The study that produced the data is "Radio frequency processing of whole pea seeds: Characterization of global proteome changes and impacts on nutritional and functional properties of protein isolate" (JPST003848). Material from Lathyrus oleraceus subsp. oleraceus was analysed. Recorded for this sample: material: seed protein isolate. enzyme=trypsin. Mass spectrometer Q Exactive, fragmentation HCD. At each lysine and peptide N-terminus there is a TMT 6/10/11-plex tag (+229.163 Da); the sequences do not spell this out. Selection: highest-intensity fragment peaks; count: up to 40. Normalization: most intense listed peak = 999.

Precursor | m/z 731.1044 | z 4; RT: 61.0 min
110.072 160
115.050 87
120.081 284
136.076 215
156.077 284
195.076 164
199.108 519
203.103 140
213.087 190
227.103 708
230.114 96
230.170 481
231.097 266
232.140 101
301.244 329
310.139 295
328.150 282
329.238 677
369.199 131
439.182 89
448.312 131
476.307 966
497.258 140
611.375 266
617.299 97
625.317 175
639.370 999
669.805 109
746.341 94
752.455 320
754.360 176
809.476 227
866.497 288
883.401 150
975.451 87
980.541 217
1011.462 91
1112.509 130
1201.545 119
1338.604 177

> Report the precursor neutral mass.
Computed: 2920.388 Da. Method: (m/z − 1.00728) × 4.

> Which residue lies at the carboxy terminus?
Histidine (H)

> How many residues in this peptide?
The peptide has 23 residues.

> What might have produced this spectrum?
VFYLGGNPETEFPETQEEQQGRH 0.99

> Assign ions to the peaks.
639.370 is b3; 476.307 is b2; 227.103 is internal PE; 329.238 is b1; 199.108 is internal PE-CO; 230.170 is tag ion; 301.244 is a1; 752.455 is b4; 310.139 is internal PET-H2O; 866.497 is b6; 156.077 is y1; 120.081 is F immonium; 328.150 is internal PET; 611.375 is a3; 231.097 is internal ET; 809.476 is b5; 980.541 is b7; 136.076 is Y immonium; 213.087 is internal ET-H2O; 1338.604 is y11; 754.360 is y6; 625.317 is y5; 110.072 is H immonium; 883.401 is y7; 203.103 is internal ET-CO; 497.258 is y4; 448.312 is a2; 369.199 is y3; 1112.509 is y9; 669.805 is y11(2+); 230.114 is internal TQ; 1011.462 is y8; 115.050 is internal GG

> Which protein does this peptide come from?
Legumin J (LEGJ, P05692, Pisum sativum), residues 184 to 206 (shared; other genes: 4).

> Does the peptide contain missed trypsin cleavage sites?
1 found, after R22.

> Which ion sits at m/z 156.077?
Ion y1 is the peak at m/z 156.077: the last residue (H), charge 1+.

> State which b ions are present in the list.
b1, b2, b3, b4, b5, b6 and b7.